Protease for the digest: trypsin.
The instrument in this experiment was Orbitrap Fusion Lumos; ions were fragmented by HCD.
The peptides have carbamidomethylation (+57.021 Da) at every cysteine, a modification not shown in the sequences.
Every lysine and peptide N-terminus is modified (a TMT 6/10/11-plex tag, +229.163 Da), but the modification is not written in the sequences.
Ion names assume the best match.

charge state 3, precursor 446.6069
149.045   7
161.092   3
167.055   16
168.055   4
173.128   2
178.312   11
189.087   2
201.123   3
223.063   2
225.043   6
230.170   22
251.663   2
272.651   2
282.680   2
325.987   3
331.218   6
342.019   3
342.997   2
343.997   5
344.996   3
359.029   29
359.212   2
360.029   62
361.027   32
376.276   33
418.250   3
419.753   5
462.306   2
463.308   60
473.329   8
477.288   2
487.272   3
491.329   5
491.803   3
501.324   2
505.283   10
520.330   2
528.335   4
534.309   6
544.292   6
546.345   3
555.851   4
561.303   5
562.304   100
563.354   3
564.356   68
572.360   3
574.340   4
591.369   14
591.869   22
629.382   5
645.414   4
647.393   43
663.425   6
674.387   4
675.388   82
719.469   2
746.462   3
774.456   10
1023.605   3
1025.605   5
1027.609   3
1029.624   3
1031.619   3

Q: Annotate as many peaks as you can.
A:
| m/z | ion |
|---|---|
| 161.092 | int(TS-CO) |
| 173.128 | int(VT-CO) |
| 189.087 | int(TS) |
| 201.123 | int(VT) |
| 230.170 | whole tag |
| 282.680 | y3(2+) |
| 331.218 | b1 |
| 376.276 | y1 |
| 418.250 | b2 |
| 463.308 | y2 |
| 477.288 | a3 |
| 487.272 | b3-H2O |
| 505.283 | b3 |
| 534.309 | a4 |
| 544.292 | b4-H2O |
| 546.345 | y3-H2O |
| 562.304 | b4 |
| 564.356 | y3 |
| 645.414 | y4-H2O |
| 647.393 | a5 |
| 663.425 | y4 |
| 675.388 | b5 |
| 746.462 | a6 |
| 774.456 | b6 |

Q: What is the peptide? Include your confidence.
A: TSSGLVTSK (0.99)

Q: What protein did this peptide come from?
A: Nucleic acid-binding, OB-fold-like protein (F24G16.250, Q9M1X8), residues 257 to 265.

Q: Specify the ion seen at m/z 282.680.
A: m/z 282.680: y3(2+), the last 3 residues (TSK), charge 2+.

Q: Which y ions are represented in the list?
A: y1, y2, y3 and y4.